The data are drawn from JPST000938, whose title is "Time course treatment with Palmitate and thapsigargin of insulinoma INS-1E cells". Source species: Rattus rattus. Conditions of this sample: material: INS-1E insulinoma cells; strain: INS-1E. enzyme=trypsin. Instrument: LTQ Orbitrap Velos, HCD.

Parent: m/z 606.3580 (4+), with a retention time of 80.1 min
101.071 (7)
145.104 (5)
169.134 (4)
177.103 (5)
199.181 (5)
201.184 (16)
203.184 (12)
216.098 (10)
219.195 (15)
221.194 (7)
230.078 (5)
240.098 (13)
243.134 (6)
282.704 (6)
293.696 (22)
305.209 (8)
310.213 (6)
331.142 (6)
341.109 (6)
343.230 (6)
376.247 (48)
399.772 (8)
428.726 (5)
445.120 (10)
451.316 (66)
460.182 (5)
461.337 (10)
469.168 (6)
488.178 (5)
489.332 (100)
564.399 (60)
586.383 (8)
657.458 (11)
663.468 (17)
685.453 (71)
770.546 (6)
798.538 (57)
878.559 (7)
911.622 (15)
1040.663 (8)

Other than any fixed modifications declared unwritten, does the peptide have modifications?
Yes, specifically an iTRAQ 8-plex tag on the N-terminus and an iTRAQ 8-plex tag on K17.

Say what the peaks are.
y1 +K[iTRAQ8plex] (451.316) | y2 +L (564.399) | y2²⁺ (282.704) | y3 +V (663.468) | y5 +SQ (878.559) | b1 +[iTRAQ8plex]-A (376.247) | b2 +L (489.332) | b3 +P (586.383) | b4 +V (685.453) | b5 +L (798.538) | b6 +I (911.622) | b7 +E (1040.663) | a2 (461.337) | a4 (657.458) | a5 (770.546) | int SQ (216.098) | int GDG (230.078) | int IE (243.134) | int LPV (310.213) | Q immonium (101.071) | cleaved tag (305.209)

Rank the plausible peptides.
[iTRAQ8plex]-ALPVLIEQGDGFSQVLK[iTRAQ8plex] (prob. 99%)

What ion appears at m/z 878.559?
The signal at m/z 878.559 corresponds to y5, namely the last 5 residues (SQVLK), charge 1+.

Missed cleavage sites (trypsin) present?
Zero missed sites.